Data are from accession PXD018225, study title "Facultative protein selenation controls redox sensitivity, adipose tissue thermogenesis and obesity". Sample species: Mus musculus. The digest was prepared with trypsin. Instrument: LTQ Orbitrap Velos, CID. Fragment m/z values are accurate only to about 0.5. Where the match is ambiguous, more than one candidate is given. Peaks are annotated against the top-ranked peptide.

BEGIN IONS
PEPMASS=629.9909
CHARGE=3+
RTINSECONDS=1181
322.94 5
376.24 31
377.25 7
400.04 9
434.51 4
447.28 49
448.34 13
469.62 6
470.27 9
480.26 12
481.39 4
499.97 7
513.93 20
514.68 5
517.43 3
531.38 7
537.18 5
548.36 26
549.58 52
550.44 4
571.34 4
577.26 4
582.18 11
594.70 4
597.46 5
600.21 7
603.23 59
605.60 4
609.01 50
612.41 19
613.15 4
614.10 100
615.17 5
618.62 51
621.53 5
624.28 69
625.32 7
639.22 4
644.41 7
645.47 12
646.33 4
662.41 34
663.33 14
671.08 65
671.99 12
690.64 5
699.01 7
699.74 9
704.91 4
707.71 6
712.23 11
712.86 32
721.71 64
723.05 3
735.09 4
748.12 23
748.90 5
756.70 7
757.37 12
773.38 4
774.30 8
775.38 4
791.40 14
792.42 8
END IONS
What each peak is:
y1 +K(+229.16): 376.24
y2 +A: 447.28
y3 +T: 548.36
y4 +N: 662.41
y5 +E: 791.40
y8 2+ +NC(+125.05)A: 603.23
y10 2+ +M(+15.99)G: 704.91
b2 +(+229.16)-IH: 480.26
b6 2+: 513.93
b7 2+ +A: 549.58
b8 2+ +E: 614.10
b9 2+ +N: 671.08
b10 2+ +T: 721.71
y4-H2O: 644.41
y5-NH3: 774.30
p-H2O 3+: 624.28
y1 iso1: 377.25
y2 iso1: 448.34
b2 iso1: 481.39
y4 iso1: 663.33
y5-NH3 iso1: 775.38
y5 iso1: 792.42
Proposed peptide: (+229.16)-IHM(+15.99)GNC(+125.05)AENTAK(+229.16)
Reliability: almost certain, 99%
Modified residues: a TMT 6/10/11-plex tag on the N-terminus, oxidation on M3, N-ethylmaleimide on C6 and a TMT 6/10/11-plex tag on K12; Monoisotopic mass: 1886.9384 Da; Precursor error: +6.6 ppm; Explained intensity: 62%; Backbone bonds with an ion: 8 of 11; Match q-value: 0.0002; Protein: Acetyl-CoA acetyltransferase, mitochondrial (Acat1, Q8QZT1); Neutral mass: 1886.951 Da; Residues whose order the peaks leave open: I1-H2, M3-G4, N5-C6